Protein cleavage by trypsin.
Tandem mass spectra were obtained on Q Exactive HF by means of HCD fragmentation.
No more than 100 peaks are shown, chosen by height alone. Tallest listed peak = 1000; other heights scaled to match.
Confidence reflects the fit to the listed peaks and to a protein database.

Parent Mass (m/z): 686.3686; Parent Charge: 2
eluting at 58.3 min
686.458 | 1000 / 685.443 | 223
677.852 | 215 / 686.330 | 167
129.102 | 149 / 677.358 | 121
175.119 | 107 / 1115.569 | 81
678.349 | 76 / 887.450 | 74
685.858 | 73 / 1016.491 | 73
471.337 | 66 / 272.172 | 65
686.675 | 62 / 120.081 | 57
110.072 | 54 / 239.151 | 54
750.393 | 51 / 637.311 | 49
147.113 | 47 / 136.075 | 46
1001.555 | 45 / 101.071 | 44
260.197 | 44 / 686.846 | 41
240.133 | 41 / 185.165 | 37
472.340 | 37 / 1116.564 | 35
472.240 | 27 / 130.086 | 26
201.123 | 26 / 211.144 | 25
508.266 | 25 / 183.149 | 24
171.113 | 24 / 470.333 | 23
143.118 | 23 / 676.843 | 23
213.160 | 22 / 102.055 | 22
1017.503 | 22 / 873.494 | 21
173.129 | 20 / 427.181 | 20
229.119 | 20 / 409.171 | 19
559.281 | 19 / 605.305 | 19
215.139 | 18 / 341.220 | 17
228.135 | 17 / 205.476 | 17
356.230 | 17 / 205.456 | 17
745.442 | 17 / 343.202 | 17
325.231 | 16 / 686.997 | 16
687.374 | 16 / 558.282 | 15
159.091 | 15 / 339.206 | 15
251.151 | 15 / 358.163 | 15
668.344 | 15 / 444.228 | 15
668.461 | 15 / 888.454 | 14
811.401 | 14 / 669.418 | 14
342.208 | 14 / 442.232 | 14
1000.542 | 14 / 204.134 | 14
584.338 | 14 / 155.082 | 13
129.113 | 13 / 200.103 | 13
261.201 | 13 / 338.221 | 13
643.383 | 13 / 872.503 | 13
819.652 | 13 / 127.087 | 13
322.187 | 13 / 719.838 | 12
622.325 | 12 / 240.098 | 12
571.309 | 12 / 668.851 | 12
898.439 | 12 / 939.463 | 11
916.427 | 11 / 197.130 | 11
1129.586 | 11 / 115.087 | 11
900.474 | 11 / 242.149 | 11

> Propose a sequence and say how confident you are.
QKVEHIEWFR
P(correct): 0.99

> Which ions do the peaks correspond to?
y1 175.119, y2 322.187, y3 508.266, y4 637.311, y5 750.393, y6 887.450, y6++ 444.228, y7 1016.491, y8 1115.569, y8++ 558.282, b3 356.230, b5 622.325, b2-H2O 239.151, b2-NH3 240.133, b3-H2O 338.221, b3-NH3 339.206, b5-NH3 605.305, a1 101.071, parent-H2O++ 677.358, parent-NH3++ 677.852, int(VE-CO) 201.123, int(VE) 229.119, int(HI) 251.151, imm E 102.055, imm H 110.072, imm F 120.081, imm R 129.113, imm W 159.091, parent-NH3++ isotope 678.349, y6 isotope 888.454, y8 isotope 1116.564

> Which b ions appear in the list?
b3 and b5.

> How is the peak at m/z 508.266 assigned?
At m/z 508.266: y3, corresponding to the last 3 residues (WFR), charge 1+.